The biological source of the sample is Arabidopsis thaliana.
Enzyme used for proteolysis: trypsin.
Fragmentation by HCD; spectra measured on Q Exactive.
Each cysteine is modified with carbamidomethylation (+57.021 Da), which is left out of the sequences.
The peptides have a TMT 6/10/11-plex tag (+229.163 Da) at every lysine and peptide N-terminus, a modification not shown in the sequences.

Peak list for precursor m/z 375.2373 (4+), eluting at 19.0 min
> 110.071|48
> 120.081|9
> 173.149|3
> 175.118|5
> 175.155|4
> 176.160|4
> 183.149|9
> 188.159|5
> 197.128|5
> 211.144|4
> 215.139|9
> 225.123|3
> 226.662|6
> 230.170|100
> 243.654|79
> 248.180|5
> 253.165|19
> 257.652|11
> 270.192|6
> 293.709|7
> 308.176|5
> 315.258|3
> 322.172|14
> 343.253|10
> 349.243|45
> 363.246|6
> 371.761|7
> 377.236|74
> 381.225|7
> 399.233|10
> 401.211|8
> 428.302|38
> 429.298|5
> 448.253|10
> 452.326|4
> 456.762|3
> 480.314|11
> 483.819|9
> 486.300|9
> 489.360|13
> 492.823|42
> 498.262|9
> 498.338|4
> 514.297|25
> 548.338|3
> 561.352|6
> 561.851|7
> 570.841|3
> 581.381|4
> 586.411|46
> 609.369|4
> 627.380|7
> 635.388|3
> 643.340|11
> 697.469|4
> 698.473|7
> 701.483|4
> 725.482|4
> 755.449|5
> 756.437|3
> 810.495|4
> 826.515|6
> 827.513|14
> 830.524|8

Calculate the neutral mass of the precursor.
The neutral mass is 1496.920 Da, from (m/z − 1.00728) × 4.

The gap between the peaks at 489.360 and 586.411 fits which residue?
Here the gap is 97.051, a match for proline (P) with its residue mass of 97.053.

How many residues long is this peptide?
The peptide is 8 residues long.

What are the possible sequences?
FHELRPIK [99%]

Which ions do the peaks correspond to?
230.17 -> intact tag; 377.24 -> b1; 110.07 -> imm(H); 586.41 -> y3; 349.24 -> a1; 492.82 -> y6(2+); 428.30 -> y5(2+); 514.30 -> b2; 322.17 -> b3(2+); 489.36 -> y2; 257.65 -> b2(2+); 643.34 -> b3; 448.25 -> b5-17(2+); 399.23 -> internal ELR; 183.15 -> internal PI-28; 483.82 -> y6-18(2+); 486.30 -> a2; 120.08 -> imm(F); 561.85 -> y7(2+) M+1; 293.71 -> y3(2+); 371.76 -> y4(2+); 381.23 -> internal ELR-18; 270.19 -> internal LR; 363.25 -> y4-17(2+); 561.35 -> y7(2+); 725.48 -> y4-17; 211.14 -> internal PI; 456.76 -> b5(2+)

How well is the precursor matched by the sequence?
Since the calculated m/z is 375.2381, the error works out to -2.1 ppm.

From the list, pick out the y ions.
y2, y3, y4, y5, y6 and y7.

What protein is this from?
Nuclear cap-binding protein subunit 1 (ABH1, Q9SIU2), residues 253 to 260; number of other genes with the same peptide: 4.